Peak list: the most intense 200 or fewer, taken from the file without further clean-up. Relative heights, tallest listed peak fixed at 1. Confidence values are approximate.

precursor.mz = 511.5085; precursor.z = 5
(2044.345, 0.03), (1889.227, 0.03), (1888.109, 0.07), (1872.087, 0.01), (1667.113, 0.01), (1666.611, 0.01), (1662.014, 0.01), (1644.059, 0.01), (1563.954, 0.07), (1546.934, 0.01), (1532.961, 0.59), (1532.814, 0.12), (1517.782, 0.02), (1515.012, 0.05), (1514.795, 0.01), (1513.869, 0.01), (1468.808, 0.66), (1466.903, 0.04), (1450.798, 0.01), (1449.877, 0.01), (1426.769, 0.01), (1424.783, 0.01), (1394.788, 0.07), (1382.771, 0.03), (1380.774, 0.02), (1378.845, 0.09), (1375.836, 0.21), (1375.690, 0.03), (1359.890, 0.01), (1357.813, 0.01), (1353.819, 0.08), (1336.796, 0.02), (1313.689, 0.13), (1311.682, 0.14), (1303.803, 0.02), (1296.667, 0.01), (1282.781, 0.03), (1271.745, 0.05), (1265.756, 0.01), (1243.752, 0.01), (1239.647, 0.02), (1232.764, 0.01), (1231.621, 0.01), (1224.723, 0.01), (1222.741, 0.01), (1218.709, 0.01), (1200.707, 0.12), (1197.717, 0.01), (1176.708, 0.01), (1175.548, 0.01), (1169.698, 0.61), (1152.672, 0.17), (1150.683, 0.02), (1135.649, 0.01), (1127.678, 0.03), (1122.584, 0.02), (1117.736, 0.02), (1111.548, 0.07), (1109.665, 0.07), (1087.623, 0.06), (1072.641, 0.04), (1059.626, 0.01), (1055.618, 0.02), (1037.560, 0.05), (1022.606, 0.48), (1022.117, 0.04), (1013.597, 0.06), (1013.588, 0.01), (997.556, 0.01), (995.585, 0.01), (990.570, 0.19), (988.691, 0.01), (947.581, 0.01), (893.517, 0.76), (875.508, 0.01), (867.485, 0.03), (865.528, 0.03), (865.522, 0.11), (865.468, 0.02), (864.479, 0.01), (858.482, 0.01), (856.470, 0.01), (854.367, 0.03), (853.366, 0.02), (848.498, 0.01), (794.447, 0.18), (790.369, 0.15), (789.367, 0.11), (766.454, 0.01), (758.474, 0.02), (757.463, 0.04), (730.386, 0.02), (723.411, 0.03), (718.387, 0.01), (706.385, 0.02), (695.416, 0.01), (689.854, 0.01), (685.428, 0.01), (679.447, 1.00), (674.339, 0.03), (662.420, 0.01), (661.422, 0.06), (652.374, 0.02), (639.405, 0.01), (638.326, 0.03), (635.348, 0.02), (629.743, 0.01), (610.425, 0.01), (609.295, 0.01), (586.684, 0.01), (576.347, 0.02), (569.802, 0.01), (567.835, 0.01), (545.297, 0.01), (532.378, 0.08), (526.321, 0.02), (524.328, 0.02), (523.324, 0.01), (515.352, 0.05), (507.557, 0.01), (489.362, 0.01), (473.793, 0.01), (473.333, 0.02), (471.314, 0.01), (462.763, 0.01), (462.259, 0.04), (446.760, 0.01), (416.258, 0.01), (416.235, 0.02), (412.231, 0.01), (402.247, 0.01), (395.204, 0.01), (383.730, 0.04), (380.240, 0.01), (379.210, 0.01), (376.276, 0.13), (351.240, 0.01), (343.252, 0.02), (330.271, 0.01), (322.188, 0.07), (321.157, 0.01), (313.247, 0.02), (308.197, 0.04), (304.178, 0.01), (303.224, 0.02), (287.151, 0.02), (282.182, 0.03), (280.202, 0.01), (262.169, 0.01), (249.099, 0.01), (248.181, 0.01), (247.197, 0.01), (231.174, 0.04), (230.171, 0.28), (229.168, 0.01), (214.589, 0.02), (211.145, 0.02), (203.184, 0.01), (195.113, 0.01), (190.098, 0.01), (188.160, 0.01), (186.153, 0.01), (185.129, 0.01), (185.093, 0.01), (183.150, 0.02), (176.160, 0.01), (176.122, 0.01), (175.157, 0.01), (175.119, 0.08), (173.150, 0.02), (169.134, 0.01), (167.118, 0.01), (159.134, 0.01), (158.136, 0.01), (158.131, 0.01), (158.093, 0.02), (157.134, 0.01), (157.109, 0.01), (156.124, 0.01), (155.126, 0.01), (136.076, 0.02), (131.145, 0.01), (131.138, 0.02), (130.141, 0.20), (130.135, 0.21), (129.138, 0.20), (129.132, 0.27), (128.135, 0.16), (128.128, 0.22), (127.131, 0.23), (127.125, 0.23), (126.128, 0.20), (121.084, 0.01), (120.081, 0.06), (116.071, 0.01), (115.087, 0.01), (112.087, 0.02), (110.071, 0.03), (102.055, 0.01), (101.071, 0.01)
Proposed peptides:
* [+229.1629]-RHEAAVPPLAIPSARPEK[+229.1629]R - secure
Theoretical neutral mass: 2552.5069 Da
Precursor error: -0.3 ppm
Backbone bonds with an ion: 14 of 18
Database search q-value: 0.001
Taxon: Homo sapiens
Precursor neutral mass: 2552.506 Da
Stretches of unproven order: R1-H2, S13-P16
What each peak is: 102.055 [Imm-E] | 110.071 [Imm-H] | 112.087 [Imm-R-17] | 126.128 [tag reporter] | 127.125 [tag reporter] | 127.131 [tag reporter] | 128.128 [tag reporter] | 128.135 [tag reporter] | 129.132 [tag reporter] | 129.138 [tag reporter] | 130.135 [tag reporter] | 130.141 [tag reporter] | 131.138 [tag reporter] | 131.145 [tag reporter] | 157.109 [y1-18] | 158.093 [y1-17] | 175.119 [y1] | 176.122 [y1 iso1] | 230.171 [tag ion] | 231.174 [tag ion iso1] | 262.169 [b2(2+)] | 282.182 [int PLA] | 308.197 [int PPL] | 412.231 [int PSAR] | 515.352 [y2-17] | 532.378 [y2] | 576.347 [y8-18(2+)] | 635.348 [b3-17] | 638.326 [int PSARPE] | 652.374 [b3] | 661.422 [y3] | 662.420 [y3 iso1] | 695.416 [a4] | 706.385 [b4-17] | 723.411 [b4] | 766.454 [a5] | 794.447 [b5] | 865.522 [a6] | 875.508 [b6-18] | 893.517 [b6] | 990.570 [b7] | 1055.618 [y7-17] | 1059.626 [a8] | 1072.641 [y7] | 1087.623 [b8] | 1152.672 [y8-17] | 1169.698 [y8] | 1200.707 [b9] | 1243.752 [a10] | 1265.756 [y9-17] | 1271.745 [b10] | 1282.781 [y9] | 1336.796 [y10-17] | 1353.819 [y10] | 1449.877 [y11-17] | 1466.903 [y11] | 1546.934 [y12-17] | 1563.954 [y12]

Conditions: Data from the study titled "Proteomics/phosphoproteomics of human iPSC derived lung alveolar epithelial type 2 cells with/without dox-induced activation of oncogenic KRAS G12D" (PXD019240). Origin (species): Homo sapiens. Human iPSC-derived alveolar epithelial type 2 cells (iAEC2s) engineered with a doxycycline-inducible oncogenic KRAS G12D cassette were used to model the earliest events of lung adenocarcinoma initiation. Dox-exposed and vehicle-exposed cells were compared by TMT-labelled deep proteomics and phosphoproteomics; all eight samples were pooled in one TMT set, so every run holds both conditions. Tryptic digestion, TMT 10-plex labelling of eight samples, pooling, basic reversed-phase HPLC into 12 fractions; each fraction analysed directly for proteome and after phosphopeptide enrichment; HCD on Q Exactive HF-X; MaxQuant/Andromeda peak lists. Protein digestion was performed with trypsin. Measured on Q Exactive HF-X. Fragment m/z values are singly charged equivalents where a charge could be assigned, and as recorded otherwise.